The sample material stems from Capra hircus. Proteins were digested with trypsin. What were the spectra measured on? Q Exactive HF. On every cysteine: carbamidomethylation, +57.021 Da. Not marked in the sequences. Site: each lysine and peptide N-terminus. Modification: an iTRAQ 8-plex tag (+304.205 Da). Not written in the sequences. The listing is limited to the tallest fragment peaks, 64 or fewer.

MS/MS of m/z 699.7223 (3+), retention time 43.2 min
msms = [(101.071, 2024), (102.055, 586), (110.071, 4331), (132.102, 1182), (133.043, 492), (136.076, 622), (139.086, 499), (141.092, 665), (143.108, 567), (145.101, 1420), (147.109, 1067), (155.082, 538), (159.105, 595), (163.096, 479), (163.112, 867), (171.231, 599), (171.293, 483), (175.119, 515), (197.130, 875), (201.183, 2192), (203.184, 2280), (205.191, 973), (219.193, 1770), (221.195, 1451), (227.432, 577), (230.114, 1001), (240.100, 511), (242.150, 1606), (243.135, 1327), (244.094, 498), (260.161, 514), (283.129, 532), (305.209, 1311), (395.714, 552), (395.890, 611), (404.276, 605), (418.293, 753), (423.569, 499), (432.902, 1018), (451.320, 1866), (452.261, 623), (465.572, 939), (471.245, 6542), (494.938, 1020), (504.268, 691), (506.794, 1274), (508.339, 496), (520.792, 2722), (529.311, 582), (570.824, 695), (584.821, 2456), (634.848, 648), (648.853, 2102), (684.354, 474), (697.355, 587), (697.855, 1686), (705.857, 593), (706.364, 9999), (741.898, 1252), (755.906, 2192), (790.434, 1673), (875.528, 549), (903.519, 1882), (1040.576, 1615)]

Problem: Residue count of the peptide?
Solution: Residues: 15.

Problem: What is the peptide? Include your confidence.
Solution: RAEELHQQDVLLTQL (0.99)

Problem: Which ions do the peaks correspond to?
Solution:
101.071: imm(Q)
102.055: imm(E)
110.071: imm(H)
132.102: y1
230.114: internal TQ
242.150: y2-H2O
243.135: y2-NH3
244.094: internal QD
260.161: y2
305.209: tag ion
452.261: b5++
520.792: b6++
584.821: b7++
648.853: b8++
697.355: b9-H2O++
697.855: b9-NH3++
706.364: b9++
755.906: b10++
790.434: b4
875.528: a5
903.519: b5
1040.576: b6

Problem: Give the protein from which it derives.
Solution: Tubulin-specific chaperone C (A0A8C2SB82), residues 301 to 315; number of other genes with the same peptide: 1.

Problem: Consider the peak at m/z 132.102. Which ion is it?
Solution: Ion: y1. m/z: 132.102. Corresponds to the last residue (L), charge 1+.